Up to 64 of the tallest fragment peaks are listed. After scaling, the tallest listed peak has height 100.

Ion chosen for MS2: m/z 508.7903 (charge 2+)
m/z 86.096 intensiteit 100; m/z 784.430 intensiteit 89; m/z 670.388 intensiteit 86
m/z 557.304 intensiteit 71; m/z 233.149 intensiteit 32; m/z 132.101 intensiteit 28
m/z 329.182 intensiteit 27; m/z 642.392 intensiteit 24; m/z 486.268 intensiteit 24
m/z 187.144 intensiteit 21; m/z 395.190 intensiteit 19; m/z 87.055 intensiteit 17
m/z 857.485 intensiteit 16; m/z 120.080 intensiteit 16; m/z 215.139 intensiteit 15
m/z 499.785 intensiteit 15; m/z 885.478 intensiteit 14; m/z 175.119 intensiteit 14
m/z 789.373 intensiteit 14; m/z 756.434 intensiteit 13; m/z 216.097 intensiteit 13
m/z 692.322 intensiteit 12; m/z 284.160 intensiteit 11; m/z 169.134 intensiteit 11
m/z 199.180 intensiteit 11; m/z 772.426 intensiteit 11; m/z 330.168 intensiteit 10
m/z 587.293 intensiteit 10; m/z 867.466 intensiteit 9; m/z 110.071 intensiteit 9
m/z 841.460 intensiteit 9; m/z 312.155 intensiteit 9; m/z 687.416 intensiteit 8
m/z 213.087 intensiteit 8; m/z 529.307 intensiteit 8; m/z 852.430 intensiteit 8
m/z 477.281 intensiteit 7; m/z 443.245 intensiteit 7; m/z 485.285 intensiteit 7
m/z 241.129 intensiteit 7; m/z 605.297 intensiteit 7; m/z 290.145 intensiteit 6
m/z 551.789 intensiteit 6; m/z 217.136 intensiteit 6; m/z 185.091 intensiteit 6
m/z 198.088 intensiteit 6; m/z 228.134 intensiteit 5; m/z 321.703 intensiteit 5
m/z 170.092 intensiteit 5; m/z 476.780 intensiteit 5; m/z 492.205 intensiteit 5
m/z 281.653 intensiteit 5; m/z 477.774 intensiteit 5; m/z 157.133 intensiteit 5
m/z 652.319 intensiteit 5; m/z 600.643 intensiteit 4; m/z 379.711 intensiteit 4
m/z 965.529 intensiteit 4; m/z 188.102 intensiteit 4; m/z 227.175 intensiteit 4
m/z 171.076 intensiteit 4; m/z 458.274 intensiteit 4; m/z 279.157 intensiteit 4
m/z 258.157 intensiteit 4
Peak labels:
- 132.101: y1
- 233.149: y2
- 258.157: b2
- 486.268: b4
- 557.304: b5
- 279.157: b5++
- 670.388: b6
- 784.430: b7
- 885.478: b8
- 443.245: b8++
- 215.139: y2-H2O
- 329.182: y3-H2O
- 330.168: y3-NH3
- 241.129: b2-NH3
- 867.466: b8-H2O
- 458.274: a4
- 529.307: a5
- 642.392: a6
- 756.434: a7
- 857.485: a8
- 499.785: p-H2O++
- 188.102: internal-NT-CO
- 198.088: internal-NT-H2O
- 216.097: internal-NT
- 228.134: internal-LN
- 86.096: L/I immonium
- 87.055: N immonium
Sequence: TRVEALNTI [very strong, 99%]
Formula: C43H77N13O15 | Calculated mass: 1015.5662 Da | Error: -0.2 ppm | Explained intensity: 68% | Bond coverage: 6 of 8 | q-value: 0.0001 | From protein: ATP synthase epsilon chain, chloroplastic (atpE, P09468) | Taxon: Arabidopsis thaliana | Observed mass: 1015.566 Da | Order not shown by the fragments: T1-R2, V3-E4

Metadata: The specimen is from Arabidopsis thaliana. Sample conditions: material: seedlings; time: 1 week old; genotype: wild type; treatment: GFP-Trap pull-down; extract: GFP-Trap immunoprecipitate, on-bead digest. The protease used was trypsin. Instrument: Orbitrap Eclipse (fragmentation by HCD).